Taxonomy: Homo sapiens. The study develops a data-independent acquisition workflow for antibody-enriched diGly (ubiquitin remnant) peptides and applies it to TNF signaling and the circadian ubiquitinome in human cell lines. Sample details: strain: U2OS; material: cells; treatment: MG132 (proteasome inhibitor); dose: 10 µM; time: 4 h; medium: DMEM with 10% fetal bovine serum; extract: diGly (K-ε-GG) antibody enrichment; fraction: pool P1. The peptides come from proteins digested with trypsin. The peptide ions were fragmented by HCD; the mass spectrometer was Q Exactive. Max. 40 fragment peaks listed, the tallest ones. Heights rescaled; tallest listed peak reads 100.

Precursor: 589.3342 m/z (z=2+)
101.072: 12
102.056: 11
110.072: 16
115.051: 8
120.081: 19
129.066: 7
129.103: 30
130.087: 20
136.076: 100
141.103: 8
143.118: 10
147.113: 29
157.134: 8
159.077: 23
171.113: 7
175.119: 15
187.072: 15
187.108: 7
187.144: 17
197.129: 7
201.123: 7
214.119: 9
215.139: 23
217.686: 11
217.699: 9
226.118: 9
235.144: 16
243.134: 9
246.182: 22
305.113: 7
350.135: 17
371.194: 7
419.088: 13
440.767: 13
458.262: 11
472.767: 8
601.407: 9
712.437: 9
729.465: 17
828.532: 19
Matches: {"DAYVQK[GG]LVK": 0.99}
Modifications: a diglycine remnant of ubiquitin on K6 | Molecular formula: C53H88N14O16 | Theoretical neutral mass: 1176.6503 Da | Explained intensity: 52% | Source protein: Terminal nucleotidyltransferase 5D (TENT5D, Q8NEK8) | Residues: 128-136 | Taxon: Homo sapiens | Neutral mass: 1176.654 Da | Order taken from the database: D1-A2, K6-L7
Fragment matches:
101.072: 12 imm. Q
102.056: 11 n/a
110.072: 16 n/a
115.051: 8 n/a
120.081: 19 n/a
129.066: 7 n/a
129.103: 30 y1-H2O
130.087: 20 y1-NH3
136.076: 100 imm. Y
141.103: 8 n/a
143.118: 10 n/a
147.113: 29 y1
157.134: 8 n/a
159.077: 23 a2
171.113: 7 n/a
175.119: 15 n/a
187.072: 15 b2
187.108: 7 n/a
187.144: 17 n/a
197.129: 7 n/a
201.123: 7 n/a
214.119: 9 n/a
215.139: 23 n/a
217.686: 11 n/a
217.699: 9 n/a
226.118: 9 n/a
235.144: 16 n/a
243.134: 9 n/a
246.182: 22 y2
305.113: 7 n/a
350.135: 17 b3
371.194: 7 n/a
419.088: 13 n/a
440.767: 13 n/a
458.262: 11 n/a
472.767: 8 n/a
601.407: 9 y4
712.437: 9 y5-NH3
729.465: 17 y5
828.532: 19 y6